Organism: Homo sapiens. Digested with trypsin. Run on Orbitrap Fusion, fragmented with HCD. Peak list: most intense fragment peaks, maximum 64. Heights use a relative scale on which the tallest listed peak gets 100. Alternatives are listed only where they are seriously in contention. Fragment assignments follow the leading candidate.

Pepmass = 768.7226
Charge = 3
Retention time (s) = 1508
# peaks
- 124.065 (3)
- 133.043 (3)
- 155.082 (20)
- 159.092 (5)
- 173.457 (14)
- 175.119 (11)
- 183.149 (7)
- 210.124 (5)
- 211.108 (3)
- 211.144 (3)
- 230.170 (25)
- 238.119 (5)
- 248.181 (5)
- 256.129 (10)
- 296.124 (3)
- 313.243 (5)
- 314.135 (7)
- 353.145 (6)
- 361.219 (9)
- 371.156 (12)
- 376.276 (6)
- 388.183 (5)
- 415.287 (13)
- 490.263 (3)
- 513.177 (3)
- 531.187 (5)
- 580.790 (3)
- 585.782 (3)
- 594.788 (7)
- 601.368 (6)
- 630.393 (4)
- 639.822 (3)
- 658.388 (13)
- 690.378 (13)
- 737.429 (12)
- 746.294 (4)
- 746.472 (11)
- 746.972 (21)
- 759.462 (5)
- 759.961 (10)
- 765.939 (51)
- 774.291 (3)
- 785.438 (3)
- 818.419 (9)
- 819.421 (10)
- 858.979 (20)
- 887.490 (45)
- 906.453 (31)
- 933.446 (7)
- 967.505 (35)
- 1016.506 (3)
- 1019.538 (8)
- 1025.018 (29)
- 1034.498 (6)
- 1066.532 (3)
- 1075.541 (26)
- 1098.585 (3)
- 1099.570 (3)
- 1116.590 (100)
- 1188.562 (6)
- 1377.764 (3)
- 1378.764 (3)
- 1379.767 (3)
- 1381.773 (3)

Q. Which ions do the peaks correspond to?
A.
- 133.043: Imm-C(cam)
- 155.082: b2+
- 159.092: Imm-W
- 175.119: y1+
- 183.149: int(PI-CO)
- 211.144: int(PI)
- 230.170: tag ion
- 238.119: b3-H2O+
- 256.129: b3+
- 296.124: int(PTD-H2O)
- 314.135: int(PTD)
- 353.145: b4-H2O+
- 361.219: y3+
- 371.156: b4+
- 415.287: int(GK[+229.1629])
- 490.263: y4+
- 513.177: b5-H2O+
- 531.187: b5+
- 585.782: b9-H2O++
- 594.788: b9++
- 601.368: int(WGK[+229.1629])
- 658.388: int(GWGK[+229.1629])
- 690.378: y6+
- 737.429: y11++
- 746.294: a7+
- 765.939: y12++
- 774.291: b7+
- 819.421: y7+
- 858.979: y13++
- 887.490: y14++
- 906.453: y8+
- 967.505: y15++
- 1016.506: y16-NH3++
- 1019.538: y9+
- 1025.018: y16++
- 1066.532: y17-H2O++
- 1075.541: y17++
- 1098.585: y10-H2O+
- 1099.570: y10-NH3+
- 1116.590: y10+
- 1188.562: b9+

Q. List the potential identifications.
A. GPTDC[+57.0215]GWGK[+229.1629]PISESLESVR
Chance of being right: 99%